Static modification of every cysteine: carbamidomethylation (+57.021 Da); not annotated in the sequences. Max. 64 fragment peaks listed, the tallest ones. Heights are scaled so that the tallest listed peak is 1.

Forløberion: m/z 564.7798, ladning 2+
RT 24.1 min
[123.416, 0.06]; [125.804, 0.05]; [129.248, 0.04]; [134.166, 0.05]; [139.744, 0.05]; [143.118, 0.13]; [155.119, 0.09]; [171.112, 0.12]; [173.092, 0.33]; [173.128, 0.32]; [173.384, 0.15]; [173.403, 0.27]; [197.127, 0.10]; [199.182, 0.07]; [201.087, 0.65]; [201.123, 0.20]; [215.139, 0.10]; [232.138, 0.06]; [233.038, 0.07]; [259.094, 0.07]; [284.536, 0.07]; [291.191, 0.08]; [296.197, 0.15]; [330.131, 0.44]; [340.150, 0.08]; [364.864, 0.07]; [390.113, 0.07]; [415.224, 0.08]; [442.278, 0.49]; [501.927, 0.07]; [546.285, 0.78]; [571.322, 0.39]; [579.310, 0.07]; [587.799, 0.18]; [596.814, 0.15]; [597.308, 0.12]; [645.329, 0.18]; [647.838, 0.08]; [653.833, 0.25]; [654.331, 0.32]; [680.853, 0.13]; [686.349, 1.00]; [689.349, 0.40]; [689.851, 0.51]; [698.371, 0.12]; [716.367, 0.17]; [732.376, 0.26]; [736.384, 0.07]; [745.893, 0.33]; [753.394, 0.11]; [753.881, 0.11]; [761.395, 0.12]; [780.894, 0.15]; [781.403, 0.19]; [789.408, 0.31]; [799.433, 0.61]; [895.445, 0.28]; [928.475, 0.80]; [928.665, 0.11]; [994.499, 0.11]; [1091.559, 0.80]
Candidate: AEEIDEPLGR
Probability: 0.99
Other candidates: none in contention
Mods: none; Monoisotopic mass: 1127.5459 Da; Mass error: -0.7 ppm; Share of listed intensity explained: 35%; Cleavages seen: 6 of 9; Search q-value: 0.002; Measured neutral mass: 1127.545 Da; Termini: one end was not made by the enzyme; Residues the ladder does not order: A1-E2, P7-L8, G9-R10
Fragment annotation:
m/z 173.092: a2
m/z 201.087: b2
m/z 232.138: y2
m/z 330.131: b3
m/z 442.278: y4
m/z 571.322: y5
m/z 686.349: y6
m/z 799.433: y7
m/z 928.475: y8

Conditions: The sample originates from Ferrimicrobium acidiphilum DSM 19497. Sample details: run type: fraction series; strain: DSM 19497; material: cells; fraction: basic reverse phase fraction 11. Proteins were proteolysed with trypsin. Fragmentation was carried out by HCD, with Orbitrap Fusion as the instrument.